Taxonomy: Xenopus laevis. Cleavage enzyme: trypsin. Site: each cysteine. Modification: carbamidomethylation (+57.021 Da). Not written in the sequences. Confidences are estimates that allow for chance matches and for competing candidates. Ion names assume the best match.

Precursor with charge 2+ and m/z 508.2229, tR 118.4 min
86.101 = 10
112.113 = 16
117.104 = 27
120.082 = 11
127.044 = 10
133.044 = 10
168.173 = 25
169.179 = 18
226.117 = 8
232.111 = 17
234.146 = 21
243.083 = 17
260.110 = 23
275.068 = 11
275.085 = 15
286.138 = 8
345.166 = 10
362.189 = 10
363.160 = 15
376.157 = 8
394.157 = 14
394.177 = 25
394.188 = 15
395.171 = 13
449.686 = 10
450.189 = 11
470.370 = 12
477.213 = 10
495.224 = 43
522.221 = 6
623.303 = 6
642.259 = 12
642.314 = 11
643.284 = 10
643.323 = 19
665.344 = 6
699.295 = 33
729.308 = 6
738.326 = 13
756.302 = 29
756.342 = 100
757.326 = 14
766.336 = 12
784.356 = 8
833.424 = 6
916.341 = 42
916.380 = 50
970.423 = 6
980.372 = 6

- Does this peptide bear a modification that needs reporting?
  None to report.

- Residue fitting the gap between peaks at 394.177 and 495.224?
  The difference is 101.047, which corresponds to threonine (T), residue mass 101.048.

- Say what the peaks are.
  234.146 is y2 | 394.177 is y3 | 495.224 is y4 | 642.314 is y5 | 699.295 is y6 | 756.342 is y7 | 916.380 is y8 | 260.110 is b2 | 376.157 is y3-18 | 477.213 is y4-18 | 738.326 is y7-18 | 449.686 is y8-18(2+) | 450.189 is y8-17(2+) | 232.111 is a2 | 275.085 is CGG internal | 120.082 is imm F | 133.044 is imm C(cam)

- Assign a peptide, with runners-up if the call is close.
  * VCGGFTCSK - 0.99

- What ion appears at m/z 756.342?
  m/z 756.342 is due to y7, that is, the last 7 residues (GGFTCSK), charge 1+.

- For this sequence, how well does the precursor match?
  The error is +4.9 ppm relative to the theoretical m/z of 508.2204.

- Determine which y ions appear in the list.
  y2, y3, y4, y5, y6, y7 and y8.